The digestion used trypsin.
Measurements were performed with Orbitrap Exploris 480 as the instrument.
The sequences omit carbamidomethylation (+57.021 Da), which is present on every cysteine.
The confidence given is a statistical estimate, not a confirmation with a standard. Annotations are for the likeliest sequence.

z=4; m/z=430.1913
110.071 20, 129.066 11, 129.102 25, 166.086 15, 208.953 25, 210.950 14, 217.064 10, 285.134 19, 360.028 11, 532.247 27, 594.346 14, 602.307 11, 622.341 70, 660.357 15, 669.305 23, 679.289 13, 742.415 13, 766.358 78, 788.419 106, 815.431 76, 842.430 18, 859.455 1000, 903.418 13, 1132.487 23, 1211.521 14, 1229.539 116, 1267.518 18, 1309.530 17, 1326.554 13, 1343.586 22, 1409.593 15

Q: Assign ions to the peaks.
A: y12 1229.539 | y8 766.358 | y6 532.247 | y11 1132.487 | y7 669.305 | y13 1343.586 | imm H 110.071 | y12-H2O 1211.521 | y13-NH3 1326.554 | b14^2 679.289 | y9 903.418 | b2 129.066

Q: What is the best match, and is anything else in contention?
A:
1) GAVM(ox)NPNDHPHGGGEGR: very high, 99%

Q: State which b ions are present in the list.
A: b2 and b14.

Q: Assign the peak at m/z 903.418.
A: m/z 903.418: y9, the last 9 residues (HPHGGGEGR), charge 1+.